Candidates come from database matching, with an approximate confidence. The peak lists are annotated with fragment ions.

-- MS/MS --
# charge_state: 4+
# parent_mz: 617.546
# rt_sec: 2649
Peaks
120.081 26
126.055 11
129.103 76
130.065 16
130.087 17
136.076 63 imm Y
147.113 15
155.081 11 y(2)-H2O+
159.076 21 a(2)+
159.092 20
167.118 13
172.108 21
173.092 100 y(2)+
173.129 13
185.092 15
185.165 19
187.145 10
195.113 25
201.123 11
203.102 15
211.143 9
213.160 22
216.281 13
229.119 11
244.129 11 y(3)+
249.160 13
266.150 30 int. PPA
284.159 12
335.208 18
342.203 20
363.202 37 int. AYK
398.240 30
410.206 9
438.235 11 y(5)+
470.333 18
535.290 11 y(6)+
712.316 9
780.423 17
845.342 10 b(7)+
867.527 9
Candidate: DAYKDDHSVGIENHITHPPPAPG
How sure: 60%

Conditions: The sample: material: conidial surface peptides (trypsin shaving); medium: potato dextrose agar. Enzyme used for proteolysis: trypsin. The data come from Q Exactive HF.